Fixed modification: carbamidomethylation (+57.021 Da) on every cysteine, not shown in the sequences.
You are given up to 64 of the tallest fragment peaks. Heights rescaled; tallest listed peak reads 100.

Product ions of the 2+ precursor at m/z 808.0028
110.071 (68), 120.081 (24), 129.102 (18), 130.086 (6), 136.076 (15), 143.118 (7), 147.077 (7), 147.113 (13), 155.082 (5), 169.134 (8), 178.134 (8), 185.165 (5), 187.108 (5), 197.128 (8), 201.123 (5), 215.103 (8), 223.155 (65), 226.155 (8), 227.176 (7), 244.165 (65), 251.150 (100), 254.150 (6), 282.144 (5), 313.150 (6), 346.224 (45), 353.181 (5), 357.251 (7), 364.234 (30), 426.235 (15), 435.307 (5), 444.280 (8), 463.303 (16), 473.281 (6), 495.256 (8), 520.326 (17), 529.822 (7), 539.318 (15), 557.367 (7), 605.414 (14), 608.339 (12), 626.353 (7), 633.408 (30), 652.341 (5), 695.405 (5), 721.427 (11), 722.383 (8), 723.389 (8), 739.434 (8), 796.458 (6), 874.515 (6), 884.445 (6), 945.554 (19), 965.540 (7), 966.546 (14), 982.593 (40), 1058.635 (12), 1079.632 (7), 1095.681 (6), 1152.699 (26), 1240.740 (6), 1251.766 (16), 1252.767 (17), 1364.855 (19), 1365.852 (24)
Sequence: HLLVGLPSGAILSLPK
Match probability: 0.99
Chemical formula: C76H131N19O19; Precursor mass error: +2.6 ppm; Matched intensity: 77%; Backbone bonds with an ion: 12 of 15; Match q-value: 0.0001; Source protein: ER membrane protein complex subunit 1 (EMC1, A0A3Q1M901); Protein positions: 903-918; Protein's organism: Bos taurus
Assigned peaks: 110.071 immonium H | 129.102 y1-H2O | 130.086 y1-NH3 | 147.113 y1 | 201.123 int(LS) | 223.155 a2 | 226.155 y2-H2O | 227.176 int(LL) | 244.165 y2 | 251.150 b2 | 313.150 int(PSGA) | 346.224 b3-H2O | 357.251 y3 | 364.234 b3 | 426.235 int(PSGAI) | 435.307 a4 | 444.280 y4 | 463.303 b4 | 473.281 b10 2+ | 520.326 b5 | 529.822 b11 2+ | 539.318 int(PSGAIL) | 557.367 y5 | 605.414 a6 | 633.408 b6 | 874.515 b9 | 945.554 b10 | 982.593 y10 | 1058.635 b11 | 1095.681 y11 | 1152.699 y12 | 1240.740 b13-H2O | 1251.766 y13 | 1252.767 y13 M+1 | 1364.855 y14 | 1365.852 y14 M+1

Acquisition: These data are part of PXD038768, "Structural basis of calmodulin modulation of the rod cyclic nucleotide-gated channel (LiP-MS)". The sample was prepared from Bos taurus. Recorded for this sample: material: rod outer segment membranes. Cleavage enzyme: trypsin. Note that the data were acquired on Orbitrap Exploris 480 with HCD fragmentation.